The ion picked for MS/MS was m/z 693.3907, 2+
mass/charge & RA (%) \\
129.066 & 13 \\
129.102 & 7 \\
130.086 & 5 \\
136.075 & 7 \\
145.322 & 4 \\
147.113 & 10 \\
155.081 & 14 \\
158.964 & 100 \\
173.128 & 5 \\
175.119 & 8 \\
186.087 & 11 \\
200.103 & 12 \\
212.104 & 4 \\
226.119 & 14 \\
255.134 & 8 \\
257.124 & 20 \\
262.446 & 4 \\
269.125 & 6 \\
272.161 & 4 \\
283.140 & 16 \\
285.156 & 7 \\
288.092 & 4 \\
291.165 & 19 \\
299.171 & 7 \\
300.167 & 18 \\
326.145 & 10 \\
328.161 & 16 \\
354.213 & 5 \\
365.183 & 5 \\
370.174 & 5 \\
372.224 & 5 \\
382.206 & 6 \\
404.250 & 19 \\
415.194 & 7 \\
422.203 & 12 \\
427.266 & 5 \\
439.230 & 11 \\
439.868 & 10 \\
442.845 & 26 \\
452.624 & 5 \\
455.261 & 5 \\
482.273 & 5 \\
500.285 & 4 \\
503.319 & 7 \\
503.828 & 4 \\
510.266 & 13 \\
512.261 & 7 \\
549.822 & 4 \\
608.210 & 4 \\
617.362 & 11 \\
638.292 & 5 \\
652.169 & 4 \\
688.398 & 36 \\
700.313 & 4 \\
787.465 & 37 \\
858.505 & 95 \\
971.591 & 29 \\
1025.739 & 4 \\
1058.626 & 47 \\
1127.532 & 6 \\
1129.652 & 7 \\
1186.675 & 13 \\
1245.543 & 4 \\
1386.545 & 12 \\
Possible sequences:
* GAAGASIAVANVLGSK | near certain, 99%
Modifications: none
Chemical formula: C59H104N18O20
Error: -0.4 ppm
Species: Nitrososphaera viennensis
Order taken from the database: G1-A2, G14-S15
Assignments: b2 129.066; y1-H2O 129.102; y1-NH3 130.086; y1 147.113; int AN 186.087; b3 200.103; b4 257.124; int ASI 272.161; int VAN 285.156; y3 291.165; a5 300.167; b5 328.161; y4 404.250; b6 415.194; y5 503.319; b7-H2O 510.266; y6 617.362; y7 688.398; y8 787.465; y9 858.505; y10 971.591; y11 1058.626; y12 1129.652; y13 1186.675

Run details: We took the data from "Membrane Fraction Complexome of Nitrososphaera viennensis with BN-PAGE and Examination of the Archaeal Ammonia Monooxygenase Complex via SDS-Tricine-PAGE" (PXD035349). Taxonomy: Nitrososphaera viennensis EN76. Sample details: strain: EN76; material: membrane fraction; medium: freshwater medium with ammonium chloride and pyruvate; setting: continuous bioreactor culture; extract: n-dodecyl-beta-D-maltoside solubilised membrane proteins, gel bands. Proteolysis: trypsin. Spectrometer: Q Exactive HF. Processing: isotope clusters collapsed and converted to charge 1; other peaks left as measured.